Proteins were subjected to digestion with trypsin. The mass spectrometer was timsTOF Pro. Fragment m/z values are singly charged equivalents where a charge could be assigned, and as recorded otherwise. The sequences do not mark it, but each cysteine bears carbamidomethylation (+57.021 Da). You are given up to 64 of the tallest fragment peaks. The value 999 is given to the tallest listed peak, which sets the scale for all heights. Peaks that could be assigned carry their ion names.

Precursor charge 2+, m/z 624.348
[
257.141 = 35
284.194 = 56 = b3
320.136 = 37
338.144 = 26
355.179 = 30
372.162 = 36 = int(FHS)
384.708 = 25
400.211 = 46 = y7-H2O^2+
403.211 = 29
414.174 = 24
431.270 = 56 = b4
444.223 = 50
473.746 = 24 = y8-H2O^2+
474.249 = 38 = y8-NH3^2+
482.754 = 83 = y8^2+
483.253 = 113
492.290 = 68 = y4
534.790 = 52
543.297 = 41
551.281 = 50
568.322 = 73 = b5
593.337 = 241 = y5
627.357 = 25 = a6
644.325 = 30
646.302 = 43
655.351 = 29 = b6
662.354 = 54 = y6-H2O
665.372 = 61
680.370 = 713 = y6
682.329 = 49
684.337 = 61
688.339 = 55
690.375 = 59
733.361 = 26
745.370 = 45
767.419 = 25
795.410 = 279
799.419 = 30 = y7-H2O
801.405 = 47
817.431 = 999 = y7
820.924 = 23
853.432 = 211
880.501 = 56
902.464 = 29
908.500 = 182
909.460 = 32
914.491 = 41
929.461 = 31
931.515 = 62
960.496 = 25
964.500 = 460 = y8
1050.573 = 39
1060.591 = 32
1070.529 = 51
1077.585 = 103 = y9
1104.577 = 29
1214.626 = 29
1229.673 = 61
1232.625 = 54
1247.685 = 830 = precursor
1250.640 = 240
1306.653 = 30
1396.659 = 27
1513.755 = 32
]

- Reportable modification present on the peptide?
  None.

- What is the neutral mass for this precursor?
  1246.681 Da, i.e. (m/z − 1.00728) × 2.

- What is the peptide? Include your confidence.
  {"GLIFHSTFIGR": "99%"}

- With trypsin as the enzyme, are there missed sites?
  No, none.

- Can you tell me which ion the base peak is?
  The m/z 817.431 peak is y7, meaning the last 7 residues (HSTFIGR), charge 1+.

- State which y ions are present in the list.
  y4, y5, y6, y7, y8 and y9.

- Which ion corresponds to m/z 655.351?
  At m/z 655.351 the ion is b6, which denotes the first 6 residues (GLIFHS), charge 1+.